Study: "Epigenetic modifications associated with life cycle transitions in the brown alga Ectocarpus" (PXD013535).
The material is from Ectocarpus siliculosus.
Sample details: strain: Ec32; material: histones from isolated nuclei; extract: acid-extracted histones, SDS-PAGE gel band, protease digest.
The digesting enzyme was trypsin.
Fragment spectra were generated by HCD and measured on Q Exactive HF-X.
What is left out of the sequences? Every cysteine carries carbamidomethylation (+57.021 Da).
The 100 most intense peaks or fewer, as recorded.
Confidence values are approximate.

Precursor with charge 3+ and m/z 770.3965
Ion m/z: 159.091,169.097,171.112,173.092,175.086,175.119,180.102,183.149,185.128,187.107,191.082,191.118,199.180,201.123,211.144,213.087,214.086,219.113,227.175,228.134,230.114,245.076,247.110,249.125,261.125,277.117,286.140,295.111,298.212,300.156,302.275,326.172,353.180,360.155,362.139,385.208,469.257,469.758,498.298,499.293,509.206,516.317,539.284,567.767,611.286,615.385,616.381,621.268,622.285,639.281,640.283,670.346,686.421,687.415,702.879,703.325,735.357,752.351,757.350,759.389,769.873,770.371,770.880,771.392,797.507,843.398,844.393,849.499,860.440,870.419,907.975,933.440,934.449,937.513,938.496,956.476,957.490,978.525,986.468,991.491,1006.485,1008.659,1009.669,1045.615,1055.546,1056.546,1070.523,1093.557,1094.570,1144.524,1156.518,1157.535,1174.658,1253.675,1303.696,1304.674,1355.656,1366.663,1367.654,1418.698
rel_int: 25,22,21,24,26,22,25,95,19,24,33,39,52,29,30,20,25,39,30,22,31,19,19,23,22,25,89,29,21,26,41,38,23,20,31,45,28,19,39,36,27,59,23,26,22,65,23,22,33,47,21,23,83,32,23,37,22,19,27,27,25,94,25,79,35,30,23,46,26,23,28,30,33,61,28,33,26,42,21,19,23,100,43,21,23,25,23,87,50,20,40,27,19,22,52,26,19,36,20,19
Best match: GVEVLFM(+15.99)VDPIDEYAVQQLK
Posterior probability: 0.99
Modified residues: oxidation on M7
Chemical formula: C105H165N23O33S
Monoisotopic mass: 2308.1661 Da
Explained intensity: 24%
Precursor neutral mass: 2308.168 Da
Residues the ladder does not order: G1-E3, F6-M7, P10-I11, Q17-K20
Fragment ions:
b3: 286.140
y9: 1093.557
y6: 686.421
y5: 615.385
y4: 516.317
y11: 1303.696
y7: 849.499
b4: 385.208
y8: 978.525
b5: 498.298
int(DPI): 326.172
y4-NH3: 499.293
int(M(+15.99)VD): 362.139
y13^2: 759.389
int(FM(+15.99)VD): 509.206
b9: 1006.485
y12: 1418.698